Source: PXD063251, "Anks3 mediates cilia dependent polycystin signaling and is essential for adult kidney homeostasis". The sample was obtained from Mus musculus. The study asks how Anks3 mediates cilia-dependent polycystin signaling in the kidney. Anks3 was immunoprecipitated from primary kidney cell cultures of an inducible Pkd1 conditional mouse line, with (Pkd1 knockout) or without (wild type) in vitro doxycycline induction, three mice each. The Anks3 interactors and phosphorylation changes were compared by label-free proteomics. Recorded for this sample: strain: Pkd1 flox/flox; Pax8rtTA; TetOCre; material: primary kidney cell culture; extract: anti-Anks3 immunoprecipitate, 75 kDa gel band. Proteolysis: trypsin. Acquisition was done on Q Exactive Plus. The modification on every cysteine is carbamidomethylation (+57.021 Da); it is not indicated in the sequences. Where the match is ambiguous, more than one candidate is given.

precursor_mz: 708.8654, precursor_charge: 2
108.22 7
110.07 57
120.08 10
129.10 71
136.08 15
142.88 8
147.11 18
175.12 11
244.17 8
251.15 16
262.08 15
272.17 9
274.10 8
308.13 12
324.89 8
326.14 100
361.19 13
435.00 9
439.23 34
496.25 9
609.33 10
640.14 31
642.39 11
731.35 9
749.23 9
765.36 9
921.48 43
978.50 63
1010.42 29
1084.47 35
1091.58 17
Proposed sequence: TSHLGPPEAAHATK, high, 90%
Theoretical neutral mass: 1415.7157 Da
Precursor error: +0.4 ppm
Share of listed intensity explained: 62%
Backbone bonds with an ion: 4 of 13
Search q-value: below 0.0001
From protein: Ankyrin repeat and SAM domain-containing protein 6 (Anks6, Q6GQX6)
Residues: 498-511
Order not fixed by the main ion series: T1-H3, P6-T13
Annotation: 147.11 (y1), 921.48 (y9), 978.50 (y10), 1091.58 (y11), 326.14 (b3), 439.23 (b4), 496.25 (b5), 129.10 (y1-H2O), 308.13 (b3-H2O), 251.15 (internal HL), 110.07 (imm. H)